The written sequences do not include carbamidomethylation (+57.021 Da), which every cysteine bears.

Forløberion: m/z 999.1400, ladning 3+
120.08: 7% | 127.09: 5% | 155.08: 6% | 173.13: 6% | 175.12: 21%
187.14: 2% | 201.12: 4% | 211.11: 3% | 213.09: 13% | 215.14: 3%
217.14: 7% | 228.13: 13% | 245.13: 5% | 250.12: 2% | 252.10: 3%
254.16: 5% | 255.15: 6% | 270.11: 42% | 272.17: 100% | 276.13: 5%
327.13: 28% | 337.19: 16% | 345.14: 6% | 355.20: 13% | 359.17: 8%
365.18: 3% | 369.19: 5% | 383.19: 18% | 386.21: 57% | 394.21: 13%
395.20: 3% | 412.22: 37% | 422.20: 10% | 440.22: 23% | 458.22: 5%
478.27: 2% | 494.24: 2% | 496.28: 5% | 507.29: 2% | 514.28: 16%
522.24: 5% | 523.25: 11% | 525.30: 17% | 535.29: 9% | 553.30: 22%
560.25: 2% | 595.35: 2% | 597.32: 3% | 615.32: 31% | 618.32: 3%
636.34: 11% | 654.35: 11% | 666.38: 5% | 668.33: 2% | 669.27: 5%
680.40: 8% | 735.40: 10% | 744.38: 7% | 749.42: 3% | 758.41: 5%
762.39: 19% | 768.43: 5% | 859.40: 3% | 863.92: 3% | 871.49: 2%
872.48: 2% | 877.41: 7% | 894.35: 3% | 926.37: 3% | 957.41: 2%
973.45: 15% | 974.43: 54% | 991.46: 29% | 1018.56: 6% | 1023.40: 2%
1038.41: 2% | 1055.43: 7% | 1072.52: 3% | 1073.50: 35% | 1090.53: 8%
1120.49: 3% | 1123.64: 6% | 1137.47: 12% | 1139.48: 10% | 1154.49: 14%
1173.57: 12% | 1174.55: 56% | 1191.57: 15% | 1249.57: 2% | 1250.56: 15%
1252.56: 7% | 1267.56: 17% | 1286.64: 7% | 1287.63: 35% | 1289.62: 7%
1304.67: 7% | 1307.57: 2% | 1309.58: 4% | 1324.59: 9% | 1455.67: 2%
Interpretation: MLNYMEQ(deam)EVIGPDGIITVNDFTQNPR - high
Molecular formula: C130H203N33O44S2
Calculated monoisotopic mass: 2994.4103 Da
Cleavages seen: 17 of 25
Source protein: Ropporin-1A (ROPN1, Q9HAT0)
Order not shown by the fragments: M1-L2, M5-V9, P12-I15
Ion assignments: 175.12 y1, 272.17 y2, 386.21 y3, 514.28 y4, 615.32 y5, 762.39 y6, 877.41 y7, 991.46 y8, 1090.53 y9, 1191.57 y10, 1304.67 y11, 245.13 b2, 359.17 b3, 522.24 b4, 1139.48 b9, 1252.56 b10, 1309.58 b11, 254.16 y2-H2O, 255.15 y2-NH3, 369.19 y3-NH3, 597.32 y5-H2O, 744.38 y6-H2O, 859.40 y7-H2O, 973.45 y8-H2O, 974.43 y8-NH3, 1072.52 y9-H2O, 1073.50 y9-NH3, 1173.57 y10-H2O, 1174.55 y10-NH3, 1286.64 y11-H2O, 1287.63 y11-NH3, 863.92 y16-NH3++, 894.35 b7-NH3, 217.14 a2, 494.24 a4, 127.09 int. GP-CO, 155.08 int. GP, 173.13 int. TV-CO, 187.14 int. IT-CO, 201.12 int. TV, 213.09 int. PD, 215.14 int. IT, 228.13 int. LN, 270.11 int. GPD, 327.13 int. GPDG, 383.19 int. IGPD, 496.28 int. PDGII, 120.08 imm(F)

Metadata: The origin of the sample is Homo sapiens. enzyme=trypsin. The peptide ions were fragmented by HCD.